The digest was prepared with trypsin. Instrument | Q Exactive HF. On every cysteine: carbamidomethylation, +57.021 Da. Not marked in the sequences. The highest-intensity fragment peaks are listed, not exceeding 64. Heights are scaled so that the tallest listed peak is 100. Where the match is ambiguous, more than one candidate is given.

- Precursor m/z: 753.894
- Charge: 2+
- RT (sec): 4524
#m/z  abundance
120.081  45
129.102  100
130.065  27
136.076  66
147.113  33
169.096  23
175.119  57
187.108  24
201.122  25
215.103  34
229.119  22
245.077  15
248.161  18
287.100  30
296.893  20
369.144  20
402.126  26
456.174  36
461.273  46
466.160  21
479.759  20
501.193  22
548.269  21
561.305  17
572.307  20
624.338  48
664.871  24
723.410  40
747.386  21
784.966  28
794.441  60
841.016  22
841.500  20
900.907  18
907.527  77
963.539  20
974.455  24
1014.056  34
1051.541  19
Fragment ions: y1+ (147.11), y2+ (248.16), y4+ (461.27), y5+ (624.34), y6+ (723.41), y7+ (794.44), y8+ (907.53), b2+ (215.10), b5+ (501.19), y1-H2O+ (129.10), b4-NH3+ (369.14), a2+ (187.11), int VT (201.12), int DGN (287.10), int DGND (402.13), imm(Y) (136.08)
Candidate: VDGNDVLAVYNVTK - secure
Mods: none
Chemical formula: C66H107N17O23
Monoisotopic mass: 1505.7726 Da
Share of listed intensity explained: 54%
Backbone bonds with an ion: 9 of 13
Neutral mass: 1505.773 Da